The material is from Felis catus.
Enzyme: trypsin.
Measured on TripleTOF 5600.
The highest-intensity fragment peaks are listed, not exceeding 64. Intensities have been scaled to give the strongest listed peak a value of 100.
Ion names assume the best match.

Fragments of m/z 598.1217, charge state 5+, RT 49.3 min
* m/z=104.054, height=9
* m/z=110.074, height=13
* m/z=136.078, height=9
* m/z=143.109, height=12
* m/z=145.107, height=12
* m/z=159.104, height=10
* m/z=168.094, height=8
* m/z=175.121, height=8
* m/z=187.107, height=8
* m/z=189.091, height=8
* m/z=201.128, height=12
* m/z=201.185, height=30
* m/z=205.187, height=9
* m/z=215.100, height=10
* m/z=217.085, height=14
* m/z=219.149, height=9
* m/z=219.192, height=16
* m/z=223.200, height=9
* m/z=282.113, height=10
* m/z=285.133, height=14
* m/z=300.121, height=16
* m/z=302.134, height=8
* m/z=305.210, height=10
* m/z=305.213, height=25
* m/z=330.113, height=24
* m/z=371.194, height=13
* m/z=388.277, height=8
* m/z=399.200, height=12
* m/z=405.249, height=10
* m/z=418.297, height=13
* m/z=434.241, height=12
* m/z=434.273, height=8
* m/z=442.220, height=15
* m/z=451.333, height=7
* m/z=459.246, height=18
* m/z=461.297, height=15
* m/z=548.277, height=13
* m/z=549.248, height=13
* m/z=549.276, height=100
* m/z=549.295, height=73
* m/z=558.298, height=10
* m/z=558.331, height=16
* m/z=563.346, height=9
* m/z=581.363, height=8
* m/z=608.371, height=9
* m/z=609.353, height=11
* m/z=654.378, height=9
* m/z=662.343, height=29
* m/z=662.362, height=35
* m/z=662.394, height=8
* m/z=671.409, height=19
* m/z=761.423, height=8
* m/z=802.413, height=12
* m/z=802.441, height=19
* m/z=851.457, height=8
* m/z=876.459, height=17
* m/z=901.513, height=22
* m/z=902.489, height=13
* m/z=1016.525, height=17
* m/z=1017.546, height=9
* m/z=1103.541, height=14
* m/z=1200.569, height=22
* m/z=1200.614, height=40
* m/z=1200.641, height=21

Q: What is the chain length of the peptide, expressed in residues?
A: The peptide is 20 residues long.

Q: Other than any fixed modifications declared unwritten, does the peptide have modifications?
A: Yes, the peptide is modified: an iTRAQ 8-plex tag on the N-terminus and an iTRAQ 8-plex tag on K10.

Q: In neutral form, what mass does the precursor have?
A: It is 2985.572 Da, since (m/z − 1.00728) × 5 gives that value.

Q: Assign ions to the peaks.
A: 175.12: y1+, 459.25: y3+, 671.41: y5+, 802.44: y6+, 901.51: y7+, 1016.53: y8+, 1200.61: y10+, 549.28: b2+, 662.36: b3+, 761.42: b4+, 876.46: b5+, 442.22: y3-NH3+, 654.38: y5-NH3+, 302.13: int. SDV, 104.05: imm M, 110.07: imm H, 305.21: whole tag

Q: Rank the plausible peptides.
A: {"[iTRAQ8plex]-EDIVDTMVFK[iTRAQ8plex]PSDVMLVHFR": "near certain, 99%"}

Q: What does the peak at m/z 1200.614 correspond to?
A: m/z 1200.614 represents y10+, namely the last 10 residues (PSDVMLVHFR), charge 1+.

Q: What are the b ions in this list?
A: b2, b3, b4 and b5.